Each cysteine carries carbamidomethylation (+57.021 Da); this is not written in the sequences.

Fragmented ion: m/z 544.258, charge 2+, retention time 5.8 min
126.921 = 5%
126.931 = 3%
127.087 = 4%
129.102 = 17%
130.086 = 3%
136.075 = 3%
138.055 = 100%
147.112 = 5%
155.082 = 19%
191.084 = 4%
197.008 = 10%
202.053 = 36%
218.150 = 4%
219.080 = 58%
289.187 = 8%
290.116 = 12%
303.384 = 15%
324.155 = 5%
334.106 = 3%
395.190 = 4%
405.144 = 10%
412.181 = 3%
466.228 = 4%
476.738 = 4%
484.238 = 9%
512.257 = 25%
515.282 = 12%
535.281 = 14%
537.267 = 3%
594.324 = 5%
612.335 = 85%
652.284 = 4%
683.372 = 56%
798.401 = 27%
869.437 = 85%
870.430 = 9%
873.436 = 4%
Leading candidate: AM[Oxidation]ADAPPEAAK (confidence 99%)
PTMs: oxidation on M2; Elemental formula: C45H74N12O17S; Explained intensity: 67%; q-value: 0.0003; Residues the ladder does not order: A1-M2, P7-E8
Fragment annotation: 129.102 is y1-H2O, 130.086 is y1-NH3, 147.112 is y1, 155.082 is b2-CH4SO, 191.084 is a2, 218.150 is y2, 219.080 is b2, 289.187 is y3, 290.116 is b3, 324.155 is internal PPE, 334.106 is internal M[Oxidation]AD, 395.190 is internal APPE, 405.144 is b4, 412.181 is b5-CH4SO, 466.228 is internal PPEAA, 512.257 is parent-CH4SO(2+), 515.282 is y5, 594.324 is y6-H2O, 612.335 is y6, 683.372 is y7, 798.401 is y8, 869.437 is y9

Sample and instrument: For digestion, trypsin was used. These are HCD spectra.